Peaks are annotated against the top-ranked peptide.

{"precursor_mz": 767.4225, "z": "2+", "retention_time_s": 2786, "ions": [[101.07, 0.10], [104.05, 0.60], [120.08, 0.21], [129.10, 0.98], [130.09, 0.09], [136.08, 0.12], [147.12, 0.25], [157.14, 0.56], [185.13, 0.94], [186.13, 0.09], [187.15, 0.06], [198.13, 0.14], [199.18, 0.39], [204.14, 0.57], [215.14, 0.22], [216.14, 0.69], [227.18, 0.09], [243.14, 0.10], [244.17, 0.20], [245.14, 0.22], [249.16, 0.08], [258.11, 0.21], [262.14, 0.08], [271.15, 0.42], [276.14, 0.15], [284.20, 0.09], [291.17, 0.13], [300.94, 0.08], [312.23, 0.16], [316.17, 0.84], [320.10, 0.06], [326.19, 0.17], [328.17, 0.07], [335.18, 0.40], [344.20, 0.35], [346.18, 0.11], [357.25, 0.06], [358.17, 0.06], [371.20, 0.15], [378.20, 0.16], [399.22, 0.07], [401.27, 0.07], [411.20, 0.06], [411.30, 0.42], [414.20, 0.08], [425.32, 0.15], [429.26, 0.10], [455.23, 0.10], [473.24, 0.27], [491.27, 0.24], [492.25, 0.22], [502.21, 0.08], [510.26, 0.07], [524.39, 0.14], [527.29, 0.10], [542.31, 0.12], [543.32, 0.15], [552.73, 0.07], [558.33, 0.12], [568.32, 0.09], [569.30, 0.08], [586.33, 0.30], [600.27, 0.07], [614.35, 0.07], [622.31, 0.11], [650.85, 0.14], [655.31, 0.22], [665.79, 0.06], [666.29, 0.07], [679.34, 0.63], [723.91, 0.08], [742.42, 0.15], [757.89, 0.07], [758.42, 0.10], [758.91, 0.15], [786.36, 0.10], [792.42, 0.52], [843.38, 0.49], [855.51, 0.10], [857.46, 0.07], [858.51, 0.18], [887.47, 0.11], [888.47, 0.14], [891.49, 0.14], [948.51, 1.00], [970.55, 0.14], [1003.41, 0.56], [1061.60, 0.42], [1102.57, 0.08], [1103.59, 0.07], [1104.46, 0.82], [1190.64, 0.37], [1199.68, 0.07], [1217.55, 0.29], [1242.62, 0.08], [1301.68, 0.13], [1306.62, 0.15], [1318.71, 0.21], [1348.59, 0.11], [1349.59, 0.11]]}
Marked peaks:
| m/z | ion |
|---|---|
| 147.12 | y1 |
| 204.14 | y2 |
| 335.18 | y3 |
| 491.27 | y5 |
| 622.31 | y6 |
| 679.34 | y7 |
| 792.42 | y8 |
| 891.49 | y9 |
| 948.51 | y10 |
| 1061.60 | y11 |
| 1190.64 | y12 |
| 1318.71 | y13 |
| 723.91 | y14^2+ |
| 216.14 | b2 |
| 344.20 | b3 |
| 473.24 | b4 |
| 586.33 | b5 |
| 742.42 | b7 |
| 855.51 | b8 |
| 129.10 | y1-H2O |
| 130.09 | y1-NH3 |
| 1301.68 | y13-NH3 |
| 650.85 | y13-H2O^2+ |
| 198.13 | b2-H2O |
| 326.19 | b3-H2O |
| 455.23 | b4-H2O |
| 568.32 | b5-H2O |
| 569.30 | b5-NH3 |
| 558.33 | a5 |
| 758.42 | prec-H2O^2+ |
| 758.91 | prec-NH3^2+ |
| 371.20 | internal QEI |
| 101.07 | immonium Q |
| 104.05 | immonium M |
Assignment: SKQEIGVIGMGVMGK
Confidence in the match: 99%
Competing matches: n/a
Chemical formula: C65H116N18O20S2 | Monoisotopic mass: 1532.8055 Da | Error: +16.3 ppm | Bonds covered: 13 of 14 | Protein match: 6-phosphogluconate dehydrogenase, decarboxylating (gndA, A0A1D2LDY5) | Neutral mass: 1532.830 Da | Order not fixed by the main ion series: G11-V12
Another precursor seems to contribute: ALMLTC[+57.0215]GMYNSSGK, charge 2, m/z 766.86; its peaks: b2 185.13, y3 291.17, b3 316.17, y4 378.20, b4 429.26, y5 492.25, y7 786.36, y8 843.38, y9 1003.41, y10 1104.46, y11 1217.55, y12 1348.59

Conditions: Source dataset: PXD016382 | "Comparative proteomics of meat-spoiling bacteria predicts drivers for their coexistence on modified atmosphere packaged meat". Conditions of this sample: material: bacterial cells; medium: meat simulation medium; time: exponential growth phase. Digestion enzyme: trypsin. Spectra were recorded on Q Exactive HF-X using HCD fragmentation.